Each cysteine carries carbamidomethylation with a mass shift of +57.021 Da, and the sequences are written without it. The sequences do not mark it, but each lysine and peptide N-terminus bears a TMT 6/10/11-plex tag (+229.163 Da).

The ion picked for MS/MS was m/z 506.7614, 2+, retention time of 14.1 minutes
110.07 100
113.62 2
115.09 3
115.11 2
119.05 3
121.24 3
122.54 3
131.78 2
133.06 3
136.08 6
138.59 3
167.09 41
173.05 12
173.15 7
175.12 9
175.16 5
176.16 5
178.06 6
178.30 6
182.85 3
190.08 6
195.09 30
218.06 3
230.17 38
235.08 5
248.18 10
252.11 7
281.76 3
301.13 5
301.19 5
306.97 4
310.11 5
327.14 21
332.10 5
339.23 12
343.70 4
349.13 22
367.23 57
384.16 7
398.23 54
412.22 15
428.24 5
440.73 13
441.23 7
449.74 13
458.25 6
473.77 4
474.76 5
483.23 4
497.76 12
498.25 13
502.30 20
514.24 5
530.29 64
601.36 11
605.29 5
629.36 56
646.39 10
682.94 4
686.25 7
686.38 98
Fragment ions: 133.06 [y1 +N], 190.08 [y2 +G], 327.14 [y3 +H], 384.16 [y4 +G], 483.23 [y5 +V], 367.23 [b1 +H], 530.29 [b2 +Y], 629.36 [b3 +V], 686.38 [b4 +G], 343.70 [b4(2+)], 412.22 [b5(2+) +H], 440.73 [b6(2+) +G], 173.05 [y2-NH3], 310.11 [y3-NH3], 339.23 [a1], 502.30 [a2], 601.36 [a3], 497.76 [parent-H2O(2+)], 498.25 [parent-NH3(2+)], 167.09 [GH-CO internal], 195.09 [GH internal], 252.11 [GHG internal], 110.07 [immonium H], 136.08 [immonium Y], 230.17 [cleaved tag]
Possible sequences: {"HYVGHGN": 0.95}
Intensity explained: 73%
Residues whose order the peaks leave open: none

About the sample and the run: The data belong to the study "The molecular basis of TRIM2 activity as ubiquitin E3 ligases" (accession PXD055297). Species in the dataset: Homo sapiens and Mus musculus. Sample conditions: method: TMT isobaric labelling, high pH reversed-phase fractionation, nanoLC-MS/MS DDA; fraction: fraction 7. For digestion, trypsin was used. For these spectra the fragmentation method was HCD.